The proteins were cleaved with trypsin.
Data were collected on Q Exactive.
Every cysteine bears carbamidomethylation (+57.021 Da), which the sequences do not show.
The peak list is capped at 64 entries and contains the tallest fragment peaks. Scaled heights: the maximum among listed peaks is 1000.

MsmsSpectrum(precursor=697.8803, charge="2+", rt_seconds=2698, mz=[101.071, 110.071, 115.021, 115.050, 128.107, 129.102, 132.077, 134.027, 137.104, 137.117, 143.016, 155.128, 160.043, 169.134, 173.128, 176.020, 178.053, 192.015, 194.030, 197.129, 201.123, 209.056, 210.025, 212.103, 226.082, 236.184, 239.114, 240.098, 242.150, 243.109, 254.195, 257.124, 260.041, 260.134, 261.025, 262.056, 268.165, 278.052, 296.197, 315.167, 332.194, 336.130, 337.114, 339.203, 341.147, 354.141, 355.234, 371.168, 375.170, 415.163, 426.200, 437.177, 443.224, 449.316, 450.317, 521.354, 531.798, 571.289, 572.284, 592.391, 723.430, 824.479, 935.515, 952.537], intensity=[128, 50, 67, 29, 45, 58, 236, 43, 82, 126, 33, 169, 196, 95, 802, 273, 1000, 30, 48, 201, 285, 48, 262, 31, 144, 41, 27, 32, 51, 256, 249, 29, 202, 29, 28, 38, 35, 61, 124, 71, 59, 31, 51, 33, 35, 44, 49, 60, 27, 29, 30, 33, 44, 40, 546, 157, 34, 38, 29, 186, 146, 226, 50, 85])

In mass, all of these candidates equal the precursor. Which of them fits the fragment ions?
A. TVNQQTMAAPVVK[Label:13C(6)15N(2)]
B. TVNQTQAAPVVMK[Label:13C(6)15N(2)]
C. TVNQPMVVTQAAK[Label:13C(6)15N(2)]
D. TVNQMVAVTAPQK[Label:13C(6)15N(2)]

Best fit: A
Matched b and y ions stand at 12 for A, 6 for B, 5 for C and 5 for D.

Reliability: 99%
Ion assignments: 173.13 (a2); 450.32 (y4); 201.12 (b2); 254.20 (y2); 824.48 (y8); 592.39 (y6); 155.13 (y1); 521.35 (y5); 723.43 (y7); 101.07 (immonium Q); 137.12 (y1-H2O); 296.20 (int(PVV)); 952.54 (y9); 315.17 (b3); 371.17 (int(NQQ)); 935.52 (y9-NH3); 443.22 (b4); 236.18 (y2-H2O); 571.29 (b5); 268.17 (int(APV)); 531.80 (y10-H2O²⁺); 339.20 (int(AAPV)); 426.20 (b4-NH3); 375.17 (int(TMAA))